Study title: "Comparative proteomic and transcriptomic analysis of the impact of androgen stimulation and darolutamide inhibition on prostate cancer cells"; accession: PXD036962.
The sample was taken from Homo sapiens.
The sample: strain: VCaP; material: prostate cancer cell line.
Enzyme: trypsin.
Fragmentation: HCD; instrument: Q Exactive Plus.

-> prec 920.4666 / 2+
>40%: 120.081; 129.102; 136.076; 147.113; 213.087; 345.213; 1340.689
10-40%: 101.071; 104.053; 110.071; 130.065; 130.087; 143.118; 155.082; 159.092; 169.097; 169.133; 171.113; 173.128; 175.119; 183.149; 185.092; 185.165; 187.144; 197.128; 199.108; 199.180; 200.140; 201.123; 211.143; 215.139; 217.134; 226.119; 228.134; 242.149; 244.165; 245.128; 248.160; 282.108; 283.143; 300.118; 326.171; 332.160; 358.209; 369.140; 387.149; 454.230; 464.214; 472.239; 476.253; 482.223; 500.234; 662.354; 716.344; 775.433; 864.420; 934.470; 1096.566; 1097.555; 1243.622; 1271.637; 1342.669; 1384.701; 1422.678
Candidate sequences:
* LPDSSPFSSFISVMPTK	99%
Modified residues: none
Calculated monoisotopic mass: 1838.9124 Da
Mass error: +3.4 ppm
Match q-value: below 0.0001
Protein match: Zinc finger protein 292 (ZNF292, O60281)
Position in protein: 1806-1822
Taxon: Homo sapiens
Neutral mass: 1838.919 Da
Residues the ladder does not order: L1-P2, P6-F7, S8-F10, S12-V13
Annotated peaks: immonium F (120.081), y(3)+ (345.213), y(1)-H2O+ (129.102), y(12)+ (1340.689), y(1)+ (147.113), y(4)+ (476.253), a(2)+ (183.149), y(6)+ (662.354), b(3)+ (326.171), int(PDS) (300.118), b(2)+ (211.143), b(5)-H2O+ (482.223), a(5)+ (472.239), int(PDSS) (387.149), y(1)-NH3+ (130.087), y(2)+ (248.160), int(PDS-H2O) (282.108), int(SPF) (332.160), y(10)+ (1096.566), immonium M (104.053), b(5)+ (500.234), y(7)+ (775.433)